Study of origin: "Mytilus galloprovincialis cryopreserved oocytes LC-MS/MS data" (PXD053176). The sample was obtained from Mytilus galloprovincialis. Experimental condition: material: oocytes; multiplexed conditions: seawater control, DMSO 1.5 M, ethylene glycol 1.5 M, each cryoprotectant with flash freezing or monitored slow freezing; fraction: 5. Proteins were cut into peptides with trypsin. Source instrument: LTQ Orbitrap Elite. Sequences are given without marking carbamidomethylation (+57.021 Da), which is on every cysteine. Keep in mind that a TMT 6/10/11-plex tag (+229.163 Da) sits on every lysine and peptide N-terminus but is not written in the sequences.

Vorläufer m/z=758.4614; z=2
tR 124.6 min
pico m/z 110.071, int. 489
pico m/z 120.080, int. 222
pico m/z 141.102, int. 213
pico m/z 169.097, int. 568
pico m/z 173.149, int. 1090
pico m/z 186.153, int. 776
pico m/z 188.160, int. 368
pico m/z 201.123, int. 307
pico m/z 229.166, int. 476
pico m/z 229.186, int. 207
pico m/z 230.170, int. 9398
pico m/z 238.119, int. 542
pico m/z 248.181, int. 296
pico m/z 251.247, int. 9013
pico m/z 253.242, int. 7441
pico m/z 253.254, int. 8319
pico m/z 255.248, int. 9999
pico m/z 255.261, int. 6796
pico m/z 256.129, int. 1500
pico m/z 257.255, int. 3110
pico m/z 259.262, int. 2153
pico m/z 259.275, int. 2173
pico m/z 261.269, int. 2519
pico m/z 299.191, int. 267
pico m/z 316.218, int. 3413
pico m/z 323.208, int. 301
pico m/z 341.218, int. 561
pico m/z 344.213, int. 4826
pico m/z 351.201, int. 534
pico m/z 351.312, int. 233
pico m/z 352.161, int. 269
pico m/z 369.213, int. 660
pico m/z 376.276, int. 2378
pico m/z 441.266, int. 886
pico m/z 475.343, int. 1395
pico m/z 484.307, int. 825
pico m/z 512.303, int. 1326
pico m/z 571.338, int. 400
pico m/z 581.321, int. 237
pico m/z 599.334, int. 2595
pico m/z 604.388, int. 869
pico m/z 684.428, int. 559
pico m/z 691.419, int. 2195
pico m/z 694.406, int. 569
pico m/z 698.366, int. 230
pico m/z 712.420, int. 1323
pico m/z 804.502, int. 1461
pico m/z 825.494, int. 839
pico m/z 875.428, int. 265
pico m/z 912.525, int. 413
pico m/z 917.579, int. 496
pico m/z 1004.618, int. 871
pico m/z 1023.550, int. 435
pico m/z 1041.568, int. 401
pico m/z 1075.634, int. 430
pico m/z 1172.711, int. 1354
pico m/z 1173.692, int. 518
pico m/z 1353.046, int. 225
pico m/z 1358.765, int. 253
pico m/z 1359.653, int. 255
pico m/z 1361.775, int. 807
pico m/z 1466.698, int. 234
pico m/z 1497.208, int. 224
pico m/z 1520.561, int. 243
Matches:
1. NPASIISEVK: near certain
Modifications: only the fixed ones | Molecular formula: C62[13C]8H120N14[15N]2O20 | Precursor mass error: +0.6 ppm | Explained intensity: 39% | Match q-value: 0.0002
Fragment matches: 376.276 -> y1 +K; 475.343 -> y2 +V; 604.388 -> y3 +E; 691.419 -> y4 +S; 804.502 -> y5 +I; 917.579 -> y6 +I; 1004.618 -> y7 +S; 1172.711 -> y9 +PA; 344.213 -> b1 +N; 441.266 -> b2 +P; 512.303 -> b3 +A; 599.334 -> b4 +S; 712.420 -> b5 +I; 1041.568 -> b8 +ISE; 581.321 -> b4-H2O; 694.406 -> b5-H2O; 316.218 -> a1; 484.307 -> a3; 571.338 -> a4; 684.428 -> a5; 238.119 -> int. PAS-H2O; 256.129 -> int. PAS; 369.213 -> int. PASI; 230.170 -> cleaved tag